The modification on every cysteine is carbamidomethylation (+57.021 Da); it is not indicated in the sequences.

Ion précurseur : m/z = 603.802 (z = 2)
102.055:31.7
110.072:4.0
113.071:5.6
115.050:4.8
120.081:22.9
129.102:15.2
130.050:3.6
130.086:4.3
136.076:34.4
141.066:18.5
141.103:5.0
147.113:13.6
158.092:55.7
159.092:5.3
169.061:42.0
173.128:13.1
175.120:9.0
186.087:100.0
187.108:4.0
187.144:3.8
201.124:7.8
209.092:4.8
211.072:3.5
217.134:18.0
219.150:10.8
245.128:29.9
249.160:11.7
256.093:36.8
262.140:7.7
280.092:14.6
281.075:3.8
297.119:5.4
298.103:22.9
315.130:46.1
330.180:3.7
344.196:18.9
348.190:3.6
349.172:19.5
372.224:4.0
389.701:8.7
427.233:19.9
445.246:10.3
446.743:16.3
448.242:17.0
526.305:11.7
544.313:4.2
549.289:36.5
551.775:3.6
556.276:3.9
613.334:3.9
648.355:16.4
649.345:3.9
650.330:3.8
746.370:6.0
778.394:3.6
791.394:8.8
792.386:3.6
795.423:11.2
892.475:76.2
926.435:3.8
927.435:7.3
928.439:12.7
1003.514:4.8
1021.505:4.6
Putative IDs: {"NAEPFVTVSDK": "almost certain"}
Mods: none | Matched intensity: 72% | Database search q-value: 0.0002 | From protein: Apolipoprotein B-100 (LOC106571178, A0A1S3M854) | Position in protein: 3287-3297 | Taxon: Salmo salar | Neutral mass: 1205.589 Da
Peak assignments: imm(E) = 102.055 | imm(F) = 120.081 | y1-H2O = 129.102 | y1-NH3 = 130.086 | y1 = 147.113 | a2 = 158.092 | b2-NH3 = 169.061 | VT-CO internal = 173.128 | b2 = 186.087 | VS internal = 187.108 | VT internal = 201.124 | PF-CO internal = 217.134 | PF internal = 245.128 | y2 = 262.140 | b3-H2O = 297.119 | b3-NH3 = 298.103 | b3 = 315.130 | FVT-H2O internal = 330.180 | PFV internal = 344.196 | FVT internal = 348.190 | y3 = 349.172 | y7-NH3 2+ = 389.701 | PFVT internal = 445.246 | y8 2+ = 446.743 | y4 = 448.242 | PFVTV internal = 544.313 | y5 = 549.289 | y6 = 648.355 | y7-NH3 = 778.394 | y7 = 795.423 | y8 = 892.475 | b9-NH3 = 928.439 | y9-H2O = 1003.514

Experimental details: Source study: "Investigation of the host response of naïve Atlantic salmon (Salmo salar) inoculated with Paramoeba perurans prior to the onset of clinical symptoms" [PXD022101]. Biological source: Salmo salar. Experimental condition: material: blood serum. Proteins were subjected to digestion with trypsin. The fragmentation method was HCD, and the measurements were made on Q Exactive.